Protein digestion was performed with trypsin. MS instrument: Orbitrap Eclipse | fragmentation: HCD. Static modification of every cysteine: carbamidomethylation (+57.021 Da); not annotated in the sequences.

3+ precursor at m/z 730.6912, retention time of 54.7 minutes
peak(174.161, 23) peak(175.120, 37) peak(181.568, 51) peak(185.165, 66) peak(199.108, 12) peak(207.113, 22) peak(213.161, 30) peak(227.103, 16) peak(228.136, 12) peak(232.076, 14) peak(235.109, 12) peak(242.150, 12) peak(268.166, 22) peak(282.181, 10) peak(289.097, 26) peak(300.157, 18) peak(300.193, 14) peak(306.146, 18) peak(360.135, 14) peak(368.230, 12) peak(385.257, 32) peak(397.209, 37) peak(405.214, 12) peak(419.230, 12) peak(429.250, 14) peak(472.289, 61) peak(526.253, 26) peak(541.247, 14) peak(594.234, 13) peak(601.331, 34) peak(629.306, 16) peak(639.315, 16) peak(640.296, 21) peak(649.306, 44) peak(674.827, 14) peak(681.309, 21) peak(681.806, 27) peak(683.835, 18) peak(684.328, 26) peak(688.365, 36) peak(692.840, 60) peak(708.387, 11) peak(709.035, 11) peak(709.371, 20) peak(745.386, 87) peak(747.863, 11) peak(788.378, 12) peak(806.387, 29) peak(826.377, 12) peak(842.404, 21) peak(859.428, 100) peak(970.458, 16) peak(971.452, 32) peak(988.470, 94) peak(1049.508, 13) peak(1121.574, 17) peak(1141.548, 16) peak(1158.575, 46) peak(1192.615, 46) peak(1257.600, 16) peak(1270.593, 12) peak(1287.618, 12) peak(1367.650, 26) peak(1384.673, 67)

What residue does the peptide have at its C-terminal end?
That is arginine (R).

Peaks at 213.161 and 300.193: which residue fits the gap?
Delta = 87.032; match: serine (S) (residue mass 87.032).

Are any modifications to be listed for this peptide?
Yes, the following: acetylation on K10.

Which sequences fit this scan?
VLSFACQPEK(ac)ENGSESPLR, firm, 99%

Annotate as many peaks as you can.
859.43 = y8 | 988.47 = y9 | 745.39 = y7 | 1384.67 = y12 | 185.17 = a2 | 472.29 = y4 | 692.84 = y12++ | 1158.58 = y10 | 175.12 = y1 | 397.21 = internal PEK(ac) | 688.37 = y6 | 601.33 = y5 | 971.45 = y9-NH3 | 385.26 = y3 | 213.16 = b2 | 806.39 = b7 | 526.25 = internal PEK(ac)E | 1367.65 = y12-NH3 | 289.10 = internal CQ | 684.33 = y12-NH3++ | 207.11 = internal SF-CO | 640.30 = internal PEK(ac)EN | 842.40 = y8-NH3 | 306.15 = internal SFA | 683.84 = y12-H2O++ | 300.16 = internal EK(ac) | 1141.55 = y10-NH3 | 970.46 = y9-H2O | 227.10 = internal PE | 360.14 = internal ACQ | 232.08 = internal AC | 429.25 = b4-H2O | 300.19 = b3 | 235.11 = internal SF | 419.23 = internal LSFA | 1287.62 = y11 | 788.38 = b7-H2O | 368.23 = y3-NH3 | 199.11 = internal PE-CO | 1270.59 = y11-NH3 | 228.14 = y4-NH3++ | 747.86 = y13-H2O++ | 282.18 = b3-H2O

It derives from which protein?
Nucleolar complex protein 2 (NOC2, P39744), residues 451 to 469.

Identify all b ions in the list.
b2, b3 and b7.

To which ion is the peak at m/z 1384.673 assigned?
The peak at m/z 1384.673 is assigned to y12, which represents the last 12 residues (PEKENGSESPLR), charge 1+.

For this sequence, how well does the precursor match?
The calculated value is m/z 730.6880, and the resulting error is +4.3 ppm.